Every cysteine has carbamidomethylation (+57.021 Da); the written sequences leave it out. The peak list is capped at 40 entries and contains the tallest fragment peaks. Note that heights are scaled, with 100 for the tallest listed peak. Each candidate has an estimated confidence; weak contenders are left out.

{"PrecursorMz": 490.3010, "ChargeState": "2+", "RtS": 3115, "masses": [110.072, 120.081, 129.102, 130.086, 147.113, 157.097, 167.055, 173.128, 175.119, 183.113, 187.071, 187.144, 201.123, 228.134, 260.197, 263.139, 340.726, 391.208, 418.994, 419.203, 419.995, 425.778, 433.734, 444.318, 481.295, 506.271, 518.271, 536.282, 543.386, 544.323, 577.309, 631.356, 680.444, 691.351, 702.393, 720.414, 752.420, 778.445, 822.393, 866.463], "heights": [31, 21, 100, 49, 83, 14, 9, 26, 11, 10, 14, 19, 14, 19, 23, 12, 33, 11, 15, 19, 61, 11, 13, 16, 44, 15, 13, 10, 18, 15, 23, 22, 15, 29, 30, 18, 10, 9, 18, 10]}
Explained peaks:
147.113 → y1
260.197 → y2
444.318 → y4
543.386 → y5
680.444 → y6
340.726 → y6^2
425.778 → y8^2
187.071 → b2
536.282 → b5
129.102 → y1-H2O
130.086 → y1-NH3
419.203 → b4-H2O
518.271 → b5-H2O
631.356 → b6-H2O
702.393 → b7-H2O
481.295 → p-H2O^2
110.072 → imm H
Best match: EGIHVLAIK - 0.99
PTMs: none
Error: +1.3 ppm
Bond coverage: 7 of 8
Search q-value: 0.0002
Order not shown by the fragments: L6-A7

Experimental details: Sample from Phaffia rhodozyma. Sample conditions: strain: CBS 6938; genotype: wild type; material: cells; time: 12 h culture; extract: K-ε-GG ubiquitin remnant peptide enrichment. The peptides come from proteins digested with trypsin. Spectra were recorded on Q Exactive HF-X using HCD fragmentation.